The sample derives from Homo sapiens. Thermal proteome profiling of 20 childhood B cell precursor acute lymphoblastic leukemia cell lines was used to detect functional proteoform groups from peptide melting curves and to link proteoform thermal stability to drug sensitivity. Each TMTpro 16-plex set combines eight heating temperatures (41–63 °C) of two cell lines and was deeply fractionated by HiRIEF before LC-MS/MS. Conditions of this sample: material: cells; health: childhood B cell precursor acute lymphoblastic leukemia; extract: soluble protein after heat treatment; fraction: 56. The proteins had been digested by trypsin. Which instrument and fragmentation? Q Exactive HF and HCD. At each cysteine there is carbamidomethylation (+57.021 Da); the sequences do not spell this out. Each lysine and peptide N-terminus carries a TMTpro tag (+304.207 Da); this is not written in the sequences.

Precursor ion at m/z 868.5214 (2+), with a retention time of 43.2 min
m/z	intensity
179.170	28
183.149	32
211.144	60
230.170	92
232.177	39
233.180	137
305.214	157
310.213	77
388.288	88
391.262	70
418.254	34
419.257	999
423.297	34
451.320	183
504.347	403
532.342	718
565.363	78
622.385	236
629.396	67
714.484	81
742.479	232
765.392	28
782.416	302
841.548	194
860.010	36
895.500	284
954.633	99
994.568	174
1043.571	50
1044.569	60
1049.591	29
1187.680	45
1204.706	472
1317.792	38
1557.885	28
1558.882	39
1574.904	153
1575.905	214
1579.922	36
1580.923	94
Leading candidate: NIPIVLCGNK (prob. 99%)
Modifications: only the fixed ones
Molecular formula: C65[13C]14H136N16[15N]4O20S
Theoretical neutral mass: 1735.0312 Da
Precursor error: -1.7 ppm
Matched intensity: 82%
Bond coverage: 9 of 9
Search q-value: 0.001
Protein: GTP-binding nuclear protein Ran (RAN, P62826)
Position in protein: 114-123
Organism: Homo sapiens
Order not fixed by the main ion series: none
Marked peaks: 451.320 [y1] | 565.363 [y2] | 622.385 [y3] | 782.416 [y4] | 895.500 [y5] | 994.568 [y6] | 1204.706 [y8] | 1317.792 [y9] | 419.257 [b1] | 532.342 [b2] | 629.396 [b3] | 742.479 [b4] | 841.548 [b5] | 954.633 [b6] | 765.392 [y4-NH3] | 1187.680 [y8-NH3] | 391.262 [a1] | 504.347 [a2] | 714.484 [a4] | 860.010 [precursor-NH3²⁺] | 183.149 [int IP-CO] | 211.144 [int IP] | 310.213 [int PIV] | 423.297 [int IPIV] | 305.214 [whole tag]